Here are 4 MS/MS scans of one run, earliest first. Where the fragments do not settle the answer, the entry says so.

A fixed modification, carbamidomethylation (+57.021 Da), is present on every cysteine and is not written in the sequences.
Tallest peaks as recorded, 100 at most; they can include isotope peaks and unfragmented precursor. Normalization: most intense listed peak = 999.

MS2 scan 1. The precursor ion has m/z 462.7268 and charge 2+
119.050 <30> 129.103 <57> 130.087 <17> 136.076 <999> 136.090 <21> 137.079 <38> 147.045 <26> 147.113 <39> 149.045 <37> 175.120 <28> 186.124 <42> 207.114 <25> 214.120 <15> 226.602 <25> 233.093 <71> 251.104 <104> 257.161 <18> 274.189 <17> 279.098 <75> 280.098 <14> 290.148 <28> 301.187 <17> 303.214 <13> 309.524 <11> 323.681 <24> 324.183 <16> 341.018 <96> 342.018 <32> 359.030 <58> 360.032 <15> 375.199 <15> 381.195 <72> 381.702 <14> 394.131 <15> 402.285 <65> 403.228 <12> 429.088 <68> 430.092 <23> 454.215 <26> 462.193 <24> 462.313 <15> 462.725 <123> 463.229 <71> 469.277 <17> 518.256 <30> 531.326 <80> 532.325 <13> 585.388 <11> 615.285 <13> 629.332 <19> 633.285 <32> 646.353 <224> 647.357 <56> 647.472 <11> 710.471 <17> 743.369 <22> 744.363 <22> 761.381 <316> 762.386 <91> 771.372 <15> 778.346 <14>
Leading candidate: YDDEVRK [secure, 99%]
Peaks accounted for:
129.103: y1-H2O
130.087: y1-NH3
136.076: Imm-Y
137.079: Imm-Y 13C
147.113: y1
251.104: a2
257.161: y4-H2O^2
279.098: b2
303.214: y2
323.681: y5^2
324.183: y5^2 13C
381.195: y6^2
402.285: y3
454.215: precursor-NH3^2
462.725: precursor^2
463.229: precursor^2 13C
531.326: y4
532.325: y4 13C
629.332: y5-NH3
646.353: y5
647.357: y5 13C
743.369: y6-H2O
761.381: y6
762.386: y6 13C
778.346: b6

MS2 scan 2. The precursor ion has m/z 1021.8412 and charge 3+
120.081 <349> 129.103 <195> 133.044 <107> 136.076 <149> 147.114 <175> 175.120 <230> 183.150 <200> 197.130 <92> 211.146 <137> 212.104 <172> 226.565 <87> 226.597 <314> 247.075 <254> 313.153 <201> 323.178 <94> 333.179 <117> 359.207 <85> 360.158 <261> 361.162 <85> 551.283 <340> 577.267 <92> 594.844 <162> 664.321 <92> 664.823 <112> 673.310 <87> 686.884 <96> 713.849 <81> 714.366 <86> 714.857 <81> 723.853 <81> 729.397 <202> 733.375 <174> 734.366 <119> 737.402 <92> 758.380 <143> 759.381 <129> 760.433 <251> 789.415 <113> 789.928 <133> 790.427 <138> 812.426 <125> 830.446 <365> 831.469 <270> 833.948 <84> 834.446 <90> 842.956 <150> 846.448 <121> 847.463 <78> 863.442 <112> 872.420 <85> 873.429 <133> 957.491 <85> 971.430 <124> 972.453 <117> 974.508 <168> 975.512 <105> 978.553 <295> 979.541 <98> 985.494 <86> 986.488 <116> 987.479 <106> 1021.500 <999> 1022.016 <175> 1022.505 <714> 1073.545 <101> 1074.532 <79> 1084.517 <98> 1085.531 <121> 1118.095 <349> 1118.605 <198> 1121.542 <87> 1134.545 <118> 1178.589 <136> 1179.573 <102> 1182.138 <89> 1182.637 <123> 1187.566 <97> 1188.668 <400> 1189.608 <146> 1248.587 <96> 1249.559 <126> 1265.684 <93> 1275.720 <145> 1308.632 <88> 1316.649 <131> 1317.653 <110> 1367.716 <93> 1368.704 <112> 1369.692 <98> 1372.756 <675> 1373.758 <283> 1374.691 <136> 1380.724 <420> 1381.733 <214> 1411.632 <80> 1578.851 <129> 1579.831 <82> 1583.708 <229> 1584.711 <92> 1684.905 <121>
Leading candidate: VPTDSVEAGDICAVCGIDNIQIGETIADK with an M+3 precursor [favoured, 80%]
Peaks accounted for:
129.103: y1-H2O
133.044: Imm-C(cam)
147.114: y1
197.130: b2
333.179: y3
733.375: y7
846.448: y8
873.429: y16^2
957.491: y9-NH3
971.430: b10
974.508: y9
975.512: y9 13C
1084.517: b11
1316.649: y12
1317.653: y12 13C

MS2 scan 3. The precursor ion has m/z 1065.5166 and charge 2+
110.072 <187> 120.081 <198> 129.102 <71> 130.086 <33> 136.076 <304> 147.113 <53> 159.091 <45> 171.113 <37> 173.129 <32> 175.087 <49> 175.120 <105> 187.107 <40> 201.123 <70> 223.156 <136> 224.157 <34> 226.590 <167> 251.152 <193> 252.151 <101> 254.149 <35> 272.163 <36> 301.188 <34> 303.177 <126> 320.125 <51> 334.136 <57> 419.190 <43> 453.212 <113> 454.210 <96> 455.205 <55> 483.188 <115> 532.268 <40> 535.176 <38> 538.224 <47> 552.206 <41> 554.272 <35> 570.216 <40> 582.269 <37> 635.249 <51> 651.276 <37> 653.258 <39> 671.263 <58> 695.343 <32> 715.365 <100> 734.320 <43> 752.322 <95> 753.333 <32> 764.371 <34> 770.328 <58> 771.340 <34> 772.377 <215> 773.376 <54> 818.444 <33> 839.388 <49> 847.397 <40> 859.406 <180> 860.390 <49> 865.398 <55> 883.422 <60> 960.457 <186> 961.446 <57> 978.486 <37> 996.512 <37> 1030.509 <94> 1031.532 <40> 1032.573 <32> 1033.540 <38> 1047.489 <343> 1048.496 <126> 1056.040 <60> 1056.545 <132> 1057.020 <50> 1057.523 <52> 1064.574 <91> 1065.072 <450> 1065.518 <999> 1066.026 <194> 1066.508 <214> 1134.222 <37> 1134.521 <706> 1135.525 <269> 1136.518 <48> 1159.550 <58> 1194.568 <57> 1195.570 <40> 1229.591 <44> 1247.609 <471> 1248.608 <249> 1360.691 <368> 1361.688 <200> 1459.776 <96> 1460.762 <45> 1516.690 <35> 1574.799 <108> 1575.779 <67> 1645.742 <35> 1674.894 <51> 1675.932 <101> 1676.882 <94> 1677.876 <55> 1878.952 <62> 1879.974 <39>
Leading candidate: TSYGFDVLLSSTSGPAFN[Ammonia-loss]AGR [favoured, 70%]
Peaks accounted for:
120.081: Imm-F
136.076: Imm-Y
173.129: int. LS-CO
175.120: y1
201.123: int. LS
303.177: y3
320.125: int. GFD
334.136: b3-H2O
483.188: int. YGFD
538.224: b5-H2O
653.258: b6-H2O
671.263: b6
715.365: y7
752.322: b7-H2O
770.328: b7
772.377: y8
773.376: y8 13C
859.406: y9
865.398: b8-H2O
883.422: b8
960.457: y10
978.486: b9-H2O
996.512: b9
1047.489: y11
1048.496: y11 13C
1057.020: precursor-NH3^2
1057.523: precursor-NH3^2 13C
1065.518: precursor^2
1066.026: precursor^2 13C
1134.521: y12
1135.525: y12 13C
1229.591: y13-H2O
1247.609: y13
1248.608: y13 13C
1360.691: y14
1361.688: y14 13C
1459.776: y15
1574.799: y16

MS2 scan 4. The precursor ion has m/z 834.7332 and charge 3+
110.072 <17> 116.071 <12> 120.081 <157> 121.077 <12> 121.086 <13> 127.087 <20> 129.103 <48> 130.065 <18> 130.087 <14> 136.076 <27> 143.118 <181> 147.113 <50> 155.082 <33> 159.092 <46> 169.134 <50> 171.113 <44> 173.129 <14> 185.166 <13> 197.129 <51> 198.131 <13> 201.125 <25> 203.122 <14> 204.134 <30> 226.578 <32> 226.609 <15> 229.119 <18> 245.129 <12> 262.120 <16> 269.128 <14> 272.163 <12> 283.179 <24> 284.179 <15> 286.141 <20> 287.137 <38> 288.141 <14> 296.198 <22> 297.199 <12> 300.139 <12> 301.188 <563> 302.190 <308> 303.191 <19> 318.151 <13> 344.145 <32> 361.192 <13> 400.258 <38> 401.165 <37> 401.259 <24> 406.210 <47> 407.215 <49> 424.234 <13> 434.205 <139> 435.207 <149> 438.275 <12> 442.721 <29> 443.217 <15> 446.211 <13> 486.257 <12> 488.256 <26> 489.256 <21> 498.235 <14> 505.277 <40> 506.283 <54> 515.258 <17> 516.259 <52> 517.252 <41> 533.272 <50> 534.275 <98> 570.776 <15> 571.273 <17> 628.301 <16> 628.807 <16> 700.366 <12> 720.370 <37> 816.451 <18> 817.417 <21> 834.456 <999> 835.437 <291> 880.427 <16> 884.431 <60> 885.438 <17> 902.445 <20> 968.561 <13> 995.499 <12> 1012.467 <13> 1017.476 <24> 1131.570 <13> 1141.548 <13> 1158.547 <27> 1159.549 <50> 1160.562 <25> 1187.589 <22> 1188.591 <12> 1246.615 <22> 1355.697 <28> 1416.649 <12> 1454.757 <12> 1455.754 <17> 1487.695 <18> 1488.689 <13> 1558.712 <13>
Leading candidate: GIDDIMVSLAANDGIDW[Oxidation]FDYKK [probable, 90%]
Peaks accounted for:
120.081: Imm-F
121.086: Imm-F 13C
129.103: y1-H2O
130.087: y1-NH3
136.076: Imm-Y
143.118: a2
147.113: y1
159.092: Imm-W
171.113: b2
272.163: int. SLA
286.141: b3
300.139: int. MVS-H2O
318.151: int. MVS
344.145: int. IDD
401.165: b4
438.275: y3
442.721: y6-H2O^2
700.366: y5
884.431: y6-H2O
885.438: y6-H2O 13C
902.445: y6
1017.476: y7
1187.589: y9
1188.591: y9 13C
1416.649: y11
1487.695: y12
1488.689: y12 13C
1558.712: y13

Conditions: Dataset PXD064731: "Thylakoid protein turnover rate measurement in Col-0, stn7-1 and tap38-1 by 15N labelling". The specimen is from Arabidopsis thaliana. Experimental condition: strain: Col-0; genotype: wild type; treatment: 15N metabolic labelling. The protease used was trypsin. MS2 spectra: HCD, acquired on Orbitrap Exploris 240.